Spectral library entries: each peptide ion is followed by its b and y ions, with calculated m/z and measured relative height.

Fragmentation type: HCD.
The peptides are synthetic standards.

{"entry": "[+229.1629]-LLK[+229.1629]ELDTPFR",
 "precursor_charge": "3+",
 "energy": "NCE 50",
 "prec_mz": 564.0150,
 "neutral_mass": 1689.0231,
 "ms2": {"175.119": [1.00, "y1"], "322.187": [0.05, "y2"], "343.254": [0.56, "b1"], "407.302": [0.20, "b3(2+)"], "419.240": [0.26, "y3"], "456.338": [0.26, "b2"], "471.823": [0.26, "b4(2+)"], "520.288": [0.70, "y4"], "528.365": [0.05, "b5(2+)"], "585.879": [0.38, "b6(2+)"], "635.315": [0.04, "y5"], "748.399": [0.09, "y6"], "877.441": [0.05, "y7"], "942.639": [0.03, "b4"]}}

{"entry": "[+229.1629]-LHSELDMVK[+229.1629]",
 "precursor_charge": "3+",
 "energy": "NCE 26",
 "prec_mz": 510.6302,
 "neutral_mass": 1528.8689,
 "ms2": {"238.176": [0.01, "y2(2+)"], "240.660": [0.02, "b2(2+)"], "284.176": [0.06, "b3(2+)"], "303.696": [0.03, "y3(2+)"], "343.254": [0.02, "b1"], "348.698": [0.37, "b4(2+)"], "376.276": [0.47, "y1"], "405.240": [0.18, "b5(2+)"], "462.753": [1.00, "b6(2+)"], "475.344": [0.39, "y2"], "480.313": [0.08, "b2"], "528.273": [0.16, "b7(2+)"], "567.345": [0.03, "b3"], "577.807": [0.05, "b8(2+)"], "606.385": [0.21, "y3"], "696.388": [0.11, "b4"], "721.412": [0.28, "y4"], "809.472": [0.03, "b5"], "834.496": [0.08, "y5"], "924.499": [0.09, "b6"], "963.538": [0.01, "y6"], "1055.539": [0.04, "b7"]}}

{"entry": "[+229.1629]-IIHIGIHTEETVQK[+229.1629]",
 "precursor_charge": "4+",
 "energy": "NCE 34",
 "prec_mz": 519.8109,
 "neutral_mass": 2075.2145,
 "ms2": {"252.671": [0.06, "y2(2+)"], "297.202": [0.18, "b3(2+)"], "302.205": [0.05, "y3(2+)"], "338.553": [0.02, "b7(3+)"], "343.254": [0.06, "b1"], "353.744": [0.02, "b4(2+)"], "372.236": [0.04, "b8(3+)"], "376.276": [0.65, "y1"], "382.255": [0.06, "b5(2+)"], "415.250": [0.12, "b9(3+)"], "438.797": [0.05, "b6(2+)"], "456.338": [0.17, "b2"], "458.264": [0.18, "b10(3+)"], "491.947": [0.16, "b11(3+)"], "504.334": [1.00, "y2"], "507.327": [0.25, "b7(2+)"], "557.850": [0.08, "b8(2+)"], "593.397": [0.16, "b3"], "603.403": [0.12, "y3"], "622.372": [0.18, "b9(2+)"], "685.878": [0.02, "y10(2+)"], "686.893": [0.45, "b10(2+)"], "704.450": [0.04, "y4"], "737.417": [0.20, "b11(2+)"], "763.503": [0.04, "b5"], "786.951": [0.03, "b12(2+)"], "833.493": [0.02, "y5"], "876.587": [0.11, "b6"]}}

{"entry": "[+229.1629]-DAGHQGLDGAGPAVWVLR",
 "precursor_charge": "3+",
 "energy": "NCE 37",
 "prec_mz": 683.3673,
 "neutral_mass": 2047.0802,
 "ms2": {"175.119": [0.14, "y1"], "288.203": [0.05, "y2"], "305.661": [0.24, "b4(2+)"], "345.197": [0.09, "b1"], "369.690": [0.58, "b5(2+)"], "387.271": [0.06, "y3"], "398.201": [1.00, "b6(2+)"], "416.234": [0.06, "b2"], "420.758": [0.03, "y7(2+)"], "454.743": [0.12, "b7(2+)"], "473.256": [0.41, "b3"], "512.256": [0.25, "b8(2+)"], "540.767": [0.24, "b9(2+)"], "573.351": [0.16, "y4"], "576.286": [0.07, "b10(2+)"], "604.797": [0.10, "b11(2+)"], "610.315": [0.51, "b4"], "627.354": [0.02, "y12(2+)"], "653.323": [0.01, "b12(2+)"], "672.419": [0.08, "y5"], "688.841": [0.05, "b13(2+)"], "738.373": [0.07, "b5"], "743.456": [0.05, "y6"], "795.395": [0.03, "b6"], "840.509": [0.18, "y7"], "897.531": [0.27, "y8"], "908.479": [0.01, "b7"], "968.568": [0.07, "y9"], "1023.506": [0.01, "b8"], "1025.589": [0.30, "y10"], "1140.616": [0.19, "y11"], "1208.586": [0.01, "b11"], "1253.700": [0.03, "y12"], "1310.722": [0.10, "y13"]}}

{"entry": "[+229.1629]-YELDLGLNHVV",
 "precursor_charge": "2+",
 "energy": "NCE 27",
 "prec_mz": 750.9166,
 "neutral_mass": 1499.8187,
 "ms2": {"217.155": [0.02, "y2"], "354.214": [0.09, "y3"], "393.234": [0.01, "b1"], "468.257": [0.04, "y4"], "522.276": [0.02, "b2"], "581.341": [0.01, "y5"], "635.360": [0.03, "b3"], "638.362": [0.02, "y6"], "642.843": [1.00, "b9(2+)"], "692.377": [0.87, "b10(2+)"], "750.387": [0.15, "b4"], "863.471": [0.04, "b5"], "920.493": [0.08, "b6"], "1033.577": [0.10, "b7"], "1147.620": [0.29, "b8"]}}

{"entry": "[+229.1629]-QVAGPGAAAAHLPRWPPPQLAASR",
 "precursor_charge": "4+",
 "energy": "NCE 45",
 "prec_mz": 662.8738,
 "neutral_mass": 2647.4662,
 "ms2": {"175.119": [0.45, "y1"], "333.188": [0.04, "y3"], "358.229": [0.49, "b1"], "404.225": [0.07, "y4"], "420.240": [0.08, "y8(2+)"], "457.297": [0.48, "b2"], "517.309": [0.10, "y5"], "528.334": [0.46, "b3"], "585.356": [1.00, "b4"], "637.364": [0.03, "b12(2+)"], "645.368": [0.11, "y6"], "688.383": [0.22, "y12(2+)"], "731.399": [0.05, "y22(3+)"], "739.430": [0.47, "b6"], "742.421": [0.25, "y7"], "744.925": [0.06, "y13(2+)"], "810.467": [0.24, "b7"], "813.455": [0.10, "y14(2+)"], "839.473": [0.20, "y8"], "848.973": [0.06, "y15(2+)"], "881.504": [0.15, "b8"], "884.492": [0.11, "y16(2+)"], "920.010": [0.06, "y17(2+)"], "936.526": [0.41, "y9"], "952.541": [0.13, "b9"], "955.529": [0.06, "y18(2+)"], "984.040": [0.05, "y19(2+)"], "1023.578": [0.13, "b10"], "1122.605": [0.14, "y10"]}}